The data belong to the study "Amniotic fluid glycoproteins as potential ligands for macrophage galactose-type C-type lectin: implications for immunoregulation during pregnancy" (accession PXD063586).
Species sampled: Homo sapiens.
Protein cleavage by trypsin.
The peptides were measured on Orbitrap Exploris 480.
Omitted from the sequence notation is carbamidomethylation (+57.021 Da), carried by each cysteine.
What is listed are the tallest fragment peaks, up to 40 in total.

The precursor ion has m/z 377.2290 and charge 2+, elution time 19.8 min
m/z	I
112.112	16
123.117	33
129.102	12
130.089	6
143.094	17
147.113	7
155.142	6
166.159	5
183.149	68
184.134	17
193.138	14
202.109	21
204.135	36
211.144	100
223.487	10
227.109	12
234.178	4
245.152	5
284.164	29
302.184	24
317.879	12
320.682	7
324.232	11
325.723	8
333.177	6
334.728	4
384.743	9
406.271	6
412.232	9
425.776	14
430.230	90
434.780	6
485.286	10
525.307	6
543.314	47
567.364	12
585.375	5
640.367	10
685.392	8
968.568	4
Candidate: IPLEPGK
Est. probability: 0.85
Also possible: IPLPEGK, probability 0.10
Two adjacent residues could be the other way round.
Elemental formula: C35H60N8O10
Intensity explained: 58%
Backbone bonds with an ion: 5 of 6
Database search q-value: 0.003
Protein: Dystrophin (DMD, P11532)
Location: 2236-2242
Measured neutral mass: 752.443 Da
Cleavage: one end was not made by the enzyme
Stretches of unproven order: E4-P5
Identified fragments under the best match: 129.102: y1-H2O | 147.113: y1 | 183.149: a2 | 204.135: y2 | 211.144: b2 | 284.164: y3-NH3 | 324.232: b3 | 430.230: y4 | 525.307: y5-H2O | 543.314: y5 | 640.367: y6